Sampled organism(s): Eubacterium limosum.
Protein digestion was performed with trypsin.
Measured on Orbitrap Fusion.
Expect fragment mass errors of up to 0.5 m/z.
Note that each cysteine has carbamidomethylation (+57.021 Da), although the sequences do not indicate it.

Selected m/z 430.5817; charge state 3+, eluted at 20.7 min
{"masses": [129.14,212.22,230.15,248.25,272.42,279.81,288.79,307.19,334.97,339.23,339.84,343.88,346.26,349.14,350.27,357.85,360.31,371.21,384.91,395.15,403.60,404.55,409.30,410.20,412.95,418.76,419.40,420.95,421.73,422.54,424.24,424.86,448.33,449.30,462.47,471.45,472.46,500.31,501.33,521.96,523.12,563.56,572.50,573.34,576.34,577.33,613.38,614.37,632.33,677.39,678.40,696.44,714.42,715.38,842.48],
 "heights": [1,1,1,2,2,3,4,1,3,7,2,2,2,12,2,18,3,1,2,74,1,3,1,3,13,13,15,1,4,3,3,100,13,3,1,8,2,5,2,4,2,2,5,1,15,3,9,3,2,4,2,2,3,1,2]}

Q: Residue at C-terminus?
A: K, lysine.

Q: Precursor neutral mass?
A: 1288.723 Da, where the mass equals 3 times (m/z − 1.00728).

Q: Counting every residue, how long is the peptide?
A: The peptide has 11 residues.

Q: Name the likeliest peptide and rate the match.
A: {"KIEELTQVTTK": "confident, 99%"}

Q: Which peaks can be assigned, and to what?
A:
279.81: y5-H2O++
288.79: y5++
339.23: y6++
349.14: y3
350.27: y3 M+1
357.85: b6++
412.95: b7-H2O++
421.73: b7++
424.86: prec-H2O+++
448.33: y4
449.30: y4 M+1
471.45: b8++
500.31: b4
501.33: b4 M+1
521.96: b9++
576.34: y5
577.33: y5 M+1
613.38: b5
614.37: b5 M+1
677.39: y6
678.40: y6 M+1
714.42: b6
715.38: b6 M+1
842.48: b7

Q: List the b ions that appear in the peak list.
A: b4, b5, b6, b7, b8 and b9.

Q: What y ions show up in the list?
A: y3, y4, y5 and y6.